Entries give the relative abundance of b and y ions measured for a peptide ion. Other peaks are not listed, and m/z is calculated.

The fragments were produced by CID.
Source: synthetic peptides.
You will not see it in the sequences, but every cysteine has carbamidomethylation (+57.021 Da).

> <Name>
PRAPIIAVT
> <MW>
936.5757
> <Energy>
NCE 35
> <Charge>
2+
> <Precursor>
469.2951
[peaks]
219.134: 5 y2
290.171: 2 y3
325.198: 3 b3
360.232: 65 b7^2
409.766: 100 b8^2
535.335: 3 b5
648.419: 10 b6
719.456: 47 b7
818.525: 6 b8
END

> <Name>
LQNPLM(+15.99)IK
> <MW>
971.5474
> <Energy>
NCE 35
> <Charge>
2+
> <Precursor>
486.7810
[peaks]
242.150: 49 b2
260.197: 4 y2
356.193: 19 b3
366.210: 2 y6^2
407.232: 5 y3
430.239: 11 y7^2
617.369: 36 y5
713.365: 4 b6
731.412: 100 y6
826.449: 2 b7
END

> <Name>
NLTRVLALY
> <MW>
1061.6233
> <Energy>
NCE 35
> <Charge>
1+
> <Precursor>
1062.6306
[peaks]
329.182: 2 b3
479.286: 2 y4
485.283: 29 b4
578.355: 2 y5
584.352: 10 b5
697.436: 15 b6
734.456: 31 y6
768.473: 52 b7
835.504: 13 y7
881.557: 100 b8
948.588: 7 y8
END

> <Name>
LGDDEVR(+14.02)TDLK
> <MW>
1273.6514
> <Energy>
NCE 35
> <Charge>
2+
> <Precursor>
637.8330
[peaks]
260.197: 30 y2
286.140: 1 b3
373.232: 1 y6^2
401.167: 4 b4
437.753: 3 y7^2
476.271: 3 y4
495.267: 15 y8^2
508.238: 4 b9^2
530.209: 2 b5
552.780: 5 y9^2
564.780: 2 b10^2
581.291: 8 y10^2
629.278: 10 b6
646.388: 3 y5
745.457: 6 y6
799.394: 3 b7
874.499: 9 y7
989.526: 1 y8
1015.469: 100 b9
1104.553: 1 y9
1128.553: 16 b10
END

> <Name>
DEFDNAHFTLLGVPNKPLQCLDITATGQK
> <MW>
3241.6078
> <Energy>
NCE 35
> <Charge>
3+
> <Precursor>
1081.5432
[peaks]
332.193: 1 y3
433.241: 3 y4
504.278: 3 y5
507.172: 2 b4
605.325: 6 y6
621.215: 2 b5
674.350: 3 y12^2
680.812: 3 b12^2
692.252: 3 b6
718.409: 12 y7
722.877: 6 y13^2
786.924: 5 y14^2
829.311: 11 b7
833.436: 9 y8
835.894: 2 b15^2
843.946: 3 y15^2
892.472: 100 y16^2
899.942: 3 b16^2
942.006: 13 y17^2
946.520: 7 y9
948.468: 4 b17^2
970.517: 28 y18^2
976.380: 14 b8
1005.010: 7 b18^2
1027.059: 24 y19^2
1069.039: 3 b19^2
1106.551: 10 y10
1134.125: 9 y21^2
1149.055: 2 b20^2
1190.511: 11 b10
1205.597: 1 b21^2
1207.659: 24 y22^2
1234.610: 8 y11
1263.110: 17 b22^2
1276.189: 30 y23^2
1303.595: 19 b11
1311.707: 10 y24^2
1319.652: 3 b23^2
1347.694: 3 y12
1360.617: 16 b12
1368.729: 6 y25^2
1370.176: 5 b24^2
1405.695: 4 b25^2
1426.242: 7 y26^2
1444.746: 44 y13
1456.218: 1 b26^2
1459.685: 52 b13
1484.729: 2 b27^2
1499.776: 4 y27^2
1548.758: 3 b28^2
1556.738: 1 b14
1572.841: 2 y14
1670.781: 2 b15
1783.937: 6 y16
1798.876: 2 b16
END

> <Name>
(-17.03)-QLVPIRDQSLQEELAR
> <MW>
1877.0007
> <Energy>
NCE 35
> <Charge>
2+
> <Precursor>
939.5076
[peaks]
324.192: 3 b3
359.240: 17 y3
421.245: 2 b4
488.283: 28 y4
510.777: 12 b9^2
534.329: 5 b5
567.319: 1 b10^2
594.796: 3 y10^2
617.325: 10 y5
672.847: 5 y11^2
690.430: 15 b6
695.870: 5 b12^2
729.389: 7 y12^2
745.384: 14 y6
760.391: 8 b13^2
777.915: 29 y13^2
805.457: 100 b7
827.450: 13 y14^2
858.468: 15 y7
883.992: 1 y15^2
933.515: 2 b8
945.500: 12 y8
1020.547: 11 b9
1073.559: 71 y9
1133.631: 21 b10
1188.585: 55 y10
1261.690: 18 b11
1390.733: 35 b12
1519.775: 31 b13
1632.859: 6 b14
1703.896: 17 b15
END

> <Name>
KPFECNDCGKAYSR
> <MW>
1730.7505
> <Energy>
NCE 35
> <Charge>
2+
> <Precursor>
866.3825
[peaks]
262.151: 2 y2
373.223: 1 b3
421.203: 3 y7^2
425.214: 8 y3
478.716: 1 y8^2
496.251: 24 y4
502.266: 5 b4
526.202: 1 b8^2
535.738: 3 y9^2
615.753: 4 y10^2
618.760: 2 b10^2
624.346: 5 y5
654.279: 6 b11^2
662.297: 6 b5
680.274: 19 y11^2
681.368: 11 y6
735.811: 1 b12^2
753.809: 47 y12^2
776.340: 4 b6
779.327: 1 b13^2
802.335: 95 y13^2
841.398: 100 y7
891.367: 44 b7
956.425: 9 y8
1070.468: 10 y9
1108.419: 6 b9
1230.499: 20 y10
1236.514: 7 b10
1307.551: 4 b11
1359.542: 39 y11
1470.614: 2 b12
1506.610: 14 y12
1557.646: 4 b13
1603.663: 5 y13
END

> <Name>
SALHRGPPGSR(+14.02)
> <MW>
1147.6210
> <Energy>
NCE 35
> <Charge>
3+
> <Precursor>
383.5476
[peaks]
159.076: 8 b2
215.624: 1 y4^2
264.150: 4 y5^2
272.160: 2 b3
283.164: 4 b5^2
311.675: 5 b6^2
333.188: 2 y3
360.201: 9 b7^2
370.712: 20 y7^2
409.219: 3 b4
430.241: 17 y4
439.241: 86 y8^2
495.783: 100 y9^2
527.294: 2 y5
531.302: 5 y10^2
584.315: 4 y6
622.342: 2 b6
END

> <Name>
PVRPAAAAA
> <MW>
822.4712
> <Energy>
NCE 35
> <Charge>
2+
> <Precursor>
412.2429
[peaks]
161.092: 5 y2
296.682: 2 b6^2
332.200: 13 b7^2
353.230: 6 b3
367.719: 100 b8^2
374.203: 1 y5
471.256: 3 y6
521.319: 1 b5
592.357: 5 b6
627.357: 2 y7
663.394: 18 b7
734.431: 5 b8
END

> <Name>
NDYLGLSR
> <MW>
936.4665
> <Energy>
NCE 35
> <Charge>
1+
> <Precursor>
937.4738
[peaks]
393.140: 2 b3
545.341: 2 y5
708.404: 100 y6
763.362: 1 b7
END

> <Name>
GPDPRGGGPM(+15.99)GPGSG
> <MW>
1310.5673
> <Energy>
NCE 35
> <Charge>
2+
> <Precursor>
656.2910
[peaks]
270.108: 5 b3
317.146: 9 y4
367.161: 2 b4
374.167: 13 y5
498.222: 2 b11^2
521.740: 100 y12^2
523.262: 7 b5
546.748: 5 b12^2
575.259: 12 b13^2
579.254: 2 y13^2
580.284: 2 b6
618.255: 29 y7
627.780: 2 y14^2
637.305: 6 b7
675.277: 4 y8
694.327: 7 b8
732.298: 1 y9
789.320: 5 y10
791.379: 1 b9
938.415: 21 b10
945.421: 3 y11
995.436: 16 b11
1042.474: 13 y12
1157.500: 2 y13
END

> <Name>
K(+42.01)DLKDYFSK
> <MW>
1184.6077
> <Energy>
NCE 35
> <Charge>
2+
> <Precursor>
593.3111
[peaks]
234.145: 25 y2
264.163: 1 b4^2
272.642: 5 y4^2
286.140: 31 b2
321.676: 1 b5^2
381.213: 20 y3
394.203: 1 y6^2
399.224: 28 b3
403.208: 5 b6^2
450.745: 12 y7^2
476.742: 5 b7^2
508.258: 27 y8^2
520.258: 11 b8^2
527.319: 15 b4
544.277: 100 y4
642.346: 95 b5
659.304: 37 y5
787.398: 28 y6
805.409: 19 b6
900.483: 88 y7
952.477: 61 b7
1015.509: 15 y8
1039.510: 56 b8
END